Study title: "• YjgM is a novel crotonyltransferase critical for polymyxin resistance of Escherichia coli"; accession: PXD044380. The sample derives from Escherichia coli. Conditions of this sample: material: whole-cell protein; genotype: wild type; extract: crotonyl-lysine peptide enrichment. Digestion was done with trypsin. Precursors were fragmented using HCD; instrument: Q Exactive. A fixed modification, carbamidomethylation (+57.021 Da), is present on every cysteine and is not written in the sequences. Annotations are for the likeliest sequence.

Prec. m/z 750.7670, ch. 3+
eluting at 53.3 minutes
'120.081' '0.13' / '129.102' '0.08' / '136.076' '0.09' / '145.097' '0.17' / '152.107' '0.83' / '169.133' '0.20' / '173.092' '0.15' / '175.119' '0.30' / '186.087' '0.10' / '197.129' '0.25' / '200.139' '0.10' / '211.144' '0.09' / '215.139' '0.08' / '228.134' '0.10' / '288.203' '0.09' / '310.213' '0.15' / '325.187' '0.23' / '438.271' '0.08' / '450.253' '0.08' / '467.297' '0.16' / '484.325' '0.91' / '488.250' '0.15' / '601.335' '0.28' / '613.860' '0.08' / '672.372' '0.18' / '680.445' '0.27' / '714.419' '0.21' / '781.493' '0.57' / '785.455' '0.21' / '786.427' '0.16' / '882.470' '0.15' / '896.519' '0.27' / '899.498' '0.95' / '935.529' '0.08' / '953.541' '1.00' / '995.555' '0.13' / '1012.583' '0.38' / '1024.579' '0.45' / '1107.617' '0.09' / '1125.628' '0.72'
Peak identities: immonium Y at 136.076; int TA-CO at 145.097; int PV-CO at 169.133; int TA at 173.092; y1 at 175.119; int AN at 186.087; int PV at 197.129; int VQ-CO at 200.139; b2 at 211.144; int LT at 215.139; int VQ at 228.134; y2 at 288.203; b3 at 310.213; int PVQ at 325.187; b4 at 438.271; y4-NH3 at 467.297; y4 at 484.325; int PVQY at 488.250; b5 at 601.335; int PVQYLA at 672.372; y5 at 680.445; b6 at 714.419; y6 at 781.493; b7 at 785.455; b8-NH3 at 882.470; y7 at 896.519; b8 at 899.498; y8-H2O at 935.529; y8 at 953.541; b9-NH3 at 995.555; b9 at 1012.583; y9 at 1024.579; y10-H2O at 1107.617; y10 at 1125.628
Call: IPVQYLANLLTAGDTK[Crotonyl]PVLR (very high, 99%)
Modifications: crotonylation on K16
Molecular formula: C104H172N26O29
Theoretical neutral mass: 2249.2784 Da
Precursor mass error: +0.4 ppm
Share of listed intensity explained: 87%
Bond coverage: 17 of 19
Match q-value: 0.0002
Protein match: Respiratory nitrate reductase 1 beta chain (narH, P11349)
Taxon: Escherichia coli
Observed mass: 2249.279 Da
Stretches of unproven order: I1-P2, P17-V18